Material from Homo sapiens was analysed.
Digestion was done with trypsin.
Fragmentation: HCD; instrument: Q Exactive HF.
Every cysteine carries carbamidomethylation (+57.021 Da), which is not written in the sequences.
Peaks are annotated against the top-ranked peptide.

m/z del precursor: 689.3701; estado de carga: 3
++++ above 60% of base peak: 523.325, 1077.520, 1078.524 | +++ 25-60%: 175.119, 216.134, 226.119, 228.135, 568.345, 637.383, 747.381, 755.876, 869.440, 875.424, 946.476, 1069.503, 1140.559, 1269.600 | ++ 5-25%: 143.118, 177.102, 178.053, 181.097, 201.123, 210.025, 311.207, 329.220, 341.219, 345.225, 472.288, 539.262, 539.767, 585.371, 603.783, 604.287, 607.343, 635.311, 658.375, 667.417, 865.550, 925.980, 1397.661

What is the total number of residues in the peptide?
Length: 18 residues.

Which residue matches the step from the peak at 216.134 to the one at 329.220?
The gap equals 113.086 and corresponds to leucine or isoleucine (L/I), which has a residue mass of 113.084.

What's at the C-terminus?
R (arginine).

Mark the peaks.
y1 +R at 175.12; y3 +AV at 345.23; y6 +CLE at 747.38; y8 +AQ at 946.48; y10 +GH at 1140.56; y11 +E at 1269.60; y12 +Q at 1397.66; y13++ +L at 755.88; y15++ +NI at 869.44; y16++ +L at 925.98; b2 +SK at 216.13; b3 +L at 329.22; b3-H2O at 311.21; LNI internal at 341.22

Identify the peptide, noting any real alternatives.
SKLNILQEGHAQCLEAVR (prob. 99%)

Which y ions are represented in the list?
y1, y3, y6, y8, y10, y11, y12, y13, y15 and y16.